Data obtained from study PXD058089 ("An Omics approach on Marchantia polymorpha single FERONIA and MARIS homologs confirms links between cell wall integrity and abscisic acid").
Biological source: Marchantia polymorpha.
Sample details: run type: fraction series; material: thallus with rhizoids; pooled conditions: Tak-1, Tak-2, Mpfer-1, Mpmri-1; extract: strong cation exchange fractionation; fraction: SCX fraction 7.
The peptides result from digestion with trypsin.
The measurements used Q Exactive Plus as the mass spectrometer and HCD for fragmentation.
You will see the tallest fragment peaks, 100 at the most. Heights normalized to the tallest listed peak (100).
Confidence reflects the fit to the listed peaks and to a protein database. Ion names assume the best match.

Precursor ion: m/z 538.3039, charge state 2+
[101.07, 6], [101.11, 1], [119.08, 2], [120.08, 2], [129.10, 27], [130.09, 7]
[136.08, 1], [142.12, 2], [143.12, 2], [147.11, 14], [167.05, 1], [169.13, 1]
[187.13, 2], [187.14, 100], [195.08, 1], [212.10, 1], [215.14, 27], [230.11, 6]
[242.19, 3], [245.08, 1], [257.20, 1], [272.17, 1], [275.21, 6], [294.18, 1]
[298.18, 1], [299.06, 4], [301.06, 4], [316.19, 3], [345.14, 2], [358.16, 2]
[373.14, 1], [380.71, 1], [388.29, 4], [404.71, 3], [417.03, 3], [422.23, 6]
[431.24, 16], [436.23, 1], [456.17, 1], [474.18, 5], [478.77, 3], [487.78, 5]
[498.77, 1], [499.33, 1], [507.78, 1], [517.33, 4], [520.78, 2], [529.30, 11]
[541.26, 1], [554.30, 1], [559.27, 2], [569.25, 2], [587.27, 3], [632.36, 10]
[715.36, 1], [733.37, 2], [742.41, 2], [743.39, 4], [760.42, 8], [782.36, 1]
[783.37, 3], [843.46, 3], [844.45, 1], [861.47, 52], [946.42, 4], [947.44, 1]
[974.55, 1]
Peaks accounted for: 147.11: y(1) | 275.21: y(2) | 388.29: y(3) | 517.33: y(4) | 632.36: y(5) | 760.42: y(6) | 380.71: y(6)(2+) | 861.47: y(7) | 431.24: y(7)(2+) | 974.55: y(8) | 487.78: y(8)(2+) | 215.14: b(2) | 316.19: b(3) | 559.27: b(5) | 129.10: y(1)-18 | 130.09: y(1)-17 | 257.20: y(2)-18 | 499.33: y(4)-18 | 742.41: y(6)-18 | 743.39: y(6)-17 | 843.46: y(7)-18 | 844.45: y(7)-17 | 422.23: y(7)-18(2+) | 478.77: y(8)-18(2+) | 298.18: b(3)-18 | 541.26: b(5)-18 | 187.14: a(2) | 212.10: internal TQ-18 | 230.11: internal TQ | 242.19: internal LK | 245.08: internal DE | 345.14: internal TQD | 358.16: internal DEL | 373.14: internal QDE | 474.18: internal TQDE | 101.07: imm(Q) | 101.11: imm(K)
Leading candidate: TLTQDELKK (99%)
Modifications: none; Elemental formula: C46H82N12O17; Explained intensity: 84%; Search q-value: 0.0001; From protein: ribose-5-phosphate isomerase (AXG93_855s1030, A0A176VWL8); Position in protein: 71-79